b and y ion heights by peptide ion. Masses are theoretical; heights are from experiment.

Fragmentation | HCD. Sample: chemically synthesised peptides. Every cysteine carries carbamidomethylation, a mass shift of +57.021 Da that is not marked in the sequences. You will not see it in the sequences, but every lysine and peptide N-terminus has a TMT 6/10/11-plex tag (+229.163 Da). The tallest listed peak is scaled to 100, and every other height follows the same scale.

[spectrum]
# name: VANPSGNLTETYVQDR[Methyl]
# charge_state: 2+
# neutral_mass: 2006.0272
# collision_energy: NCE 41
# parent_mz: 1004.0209
(189.135, 91) y1
(304.162, 7) y2
(329.239, 100) b1
(400.276, 75) b2
(432.220, 5) y3
(514.319, 73) b3
(531.289, 8) y4
(611.371, 4) b4
(694.352, 7) y5
(698.403, 8) b5
(755.425, 7) b6
(795.400, 14) y6
(869.468, 21) b7
(924.442, 4) y7
(982.552, 7) b8
(1025.490, 7) y8
(1083.600, 2) b9
(1138.574, 3) y9
(1212.642, 2) b10
(1309.638, 3) y11
(1396.670, 3) y12
(1493.723, 8) y13
(1678.803, 3) y15

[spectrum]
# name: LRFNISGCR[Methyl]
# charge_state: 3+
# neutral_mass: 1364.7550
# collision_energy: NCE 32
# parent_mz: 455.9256
(189.135, 27) y1
(247.113, 4) y4++
(250.181, 20) b2++
(303.655, 2) y5++
(323.716, 3) b3++
(343.254, 7) b1
(349.165, 5) y2
(380.737, 15) b4++
(406.187, 43) y3
(480.795, 8) b6++
(493.219, 100) y4
(509.306, 17) b7++
(512.261, 3) y8++
(589.321, 15) b8++
(720.346, 6) y6
(867.414, 6) y7

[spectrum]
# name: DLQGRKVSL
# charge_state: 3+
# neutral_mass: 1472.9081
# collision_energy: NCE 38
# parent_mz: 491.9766
(219.134, 30) y2
(345.197, 70) b1
(400.235, 20) b5++
(458.281, 40) b2
(508.824, 40) y7++
(565.366, 100) y8++
(586.340, 20) b3
(643.361, 10) b4
(675.460, 20) y4

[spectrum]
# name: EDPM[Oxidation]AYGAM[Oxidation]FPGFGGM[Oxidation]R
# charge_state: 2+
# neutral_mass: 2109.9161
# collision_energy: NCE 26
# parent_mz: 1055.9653
(175.119, 3) y1
(359.213, 8) b1
(436.197, 1) y4
(474.240, 100) b2
(718.328, 2) b4
(737.340, 7) y7
(789.365, 3) b5
(884.408, 2) y8
(952.428, 4) b6
(1009.450, 2) b7
(1080.487, 2) b8
(1159.502, 2) y11
(1227.522, 1) b9
(1374.591, 3) b10
(1637.691, 7) y15

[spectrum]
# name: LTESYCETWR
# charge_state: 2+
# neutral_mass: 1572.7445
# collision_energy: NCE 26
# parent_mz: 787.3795
(175.119, 100) y1
(343.254, 38) b1
(361.198, 7) y2
(444.302, 8) b2
(462.246, 32) y3
(573.345, 27) b3
(660.377, 15) b4
(823.440, 17) b5
(914.383, 9) y6
(983.471, 12) b6
(1001.415, 30) y7
(1112.513, 38) b7
(1130.457, 17) y8
(1213.561, 39) b8
(1231.505, 65) y9
(1399.640, 35) b9

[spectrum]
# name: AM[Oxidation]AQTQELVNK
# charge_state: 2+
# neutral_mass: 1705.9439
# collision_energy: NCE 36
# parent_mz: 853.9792
(301.207, 48) b1
(376.276, 50) y1
(448.243, 22) b2
(490.319, 100) y2
(519.280, 12) b3
(589.387, 59) y3
(647.338, 19) b4
(702.471, 51) y4
(748.386, 9) b5
(831.514, 40) y5
(876.445, 10) b6
(959.572, 49) y6
(1005.487, 25) b7
(1060.620, 52) y7
(1118.571, 20) b8
(1188.679, 27) y8
(1217.640, 17) b9
(1259.716, 37) y9
(1331.683, 8) b10
(1406.751, 4) y10

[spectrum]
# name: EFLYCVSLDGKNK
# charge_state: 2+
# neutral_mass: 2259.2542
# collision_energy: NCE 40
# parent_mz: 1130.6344
(359.213, 85) b1
(376.276, 30) y1
(490.319, 21) y2
(506.281, 91) b2
(619.365, 61) b3
(782.429, 32) b4
(904.598, 100) y4
(942.459, 39) b5
(1019.625, 27) y5
(1041.528, 20) b6
(1128.560, 19) b7
(1219.741, 22) y7
(1356.671, 13) b9

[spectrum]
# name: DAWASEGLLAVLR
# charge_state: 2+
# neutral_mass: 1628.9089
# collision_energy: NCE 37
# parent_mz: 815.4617
(175.119, 82) y1
(288.203, 12) y2
(345.197, 100) b1
(371.253, 2) y7++
(387.271, 7) y3
(416.234, 77) b2
(458.309, 11) y4
(571.393, 8) y5
(602.314, 51) b3
(673.351, 41) b4
(684.477, 4) y6
(741.498, 47) y7
(760.383, 18) b5
(870.541, 12) y8
(889.425, 19) b6
(946.447, 62) b7
(957.573, 36) y9
(1028.610, 50) y10
(1059.531, 48) b8
(1172.615, 19) b9
(1214.689, 32) y11
(1243.652, 22) b10
(1285.726, 47) y12
(1342.720, 8) b11
(1455.804, 8) b12

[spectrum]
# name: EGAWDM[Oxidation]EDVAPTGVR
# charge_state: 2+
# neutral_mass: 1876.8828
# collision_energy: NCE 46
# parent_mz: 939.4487
(175.119, 90) y1
(274.187, 8) y2
(331.209, 100) y3
(359.213, 72) b1
(416.234, 79) b2
(432.257, 7) y4
(487.271, 84) b3
(529.309, 34) y5
(600.346, 23) y6
(673.351, 25) b4
(699.415, 96) y7
(788.378, 77) b5
(814.442, 13) y8
(943.484, 10) y9

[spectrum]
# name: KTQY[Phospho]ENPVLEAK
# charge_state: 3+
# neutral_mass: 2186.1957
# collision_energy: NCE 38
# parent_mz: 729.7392
(294.218, 5) b1++
(344.742, 4) b2++
(376.276, 23) y1
(408.771, 14) b3++
(443.284, 5) y6++
(447.313, 34) y2
(530.286, 11) b4++
(576.355, 46) y3
(587.428, 5) b1
(594.807, 20) b5++
(651.828, 100) b6++
(686.342, 4) y9++
(689.440, 62) y4
(700.355, 23) b7++
(749.889, 20) b8++
(788.508, 11) y5
(806.431, 6) b9++
(816.534, 3) b3
(870.952, 4) b10++
(885.561, 27) y6
(999.604, 3) y7
(1059.564, 2) b4
(1188.607, 2) b5
(1302.650, 10) b6

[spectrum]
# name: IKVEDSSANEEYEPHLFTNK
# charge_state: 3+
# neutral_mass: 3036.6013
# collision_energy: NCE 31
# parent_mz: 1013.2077
(343.254, 6) b1
(376.276, 12) y1
(464.815, 2) b4++
(490.319, 16) y2
(494.793, 12) y6++
(522.329, 15) b5++
(543.319, 100) y7++
(591.366, 33) y3
(607.840, 5) y8++
(609.361, 4) b7++
(644.879, 6) b8++
(689.372, 13) y9++
(700.512, 4) b2
(701.901, 13) b9++
(738.435, 69) y4
(753.893, 9) y10++
(766.422, 23) b10++
(799.581, 5) b3
(818.414, 3) y11++
(830.943, 60) b11++
(851.519, 46) y5
(875.436, 5) y12++
(910.954, 3) y13++
(912.475, 36) b12++
(928.623, 3) b4
(954.470, 2) y14++
(976.996, 91) b13++
(988.578, 13) y6
(997.987, 12) y15++
(1025.523, 10) b14++
(1043.650, 25) b5
(1085.630, 84) y7
(1094.052, 32) b15++
(1130.682, 3) b6
(1150.594, 24) b16++
(1214.673, 15) y8
(1217.714, 4) b7
(1224.128, 10) b17++
(1288.751, 6) b8
(1377.736, 8) y9
(1402.794, 4) b9
(1506.779, 3) y10
(1531.837, 4) b10
(1660.879, 7) b11
(1823.943, 5) b12
(1952.985, 11) b13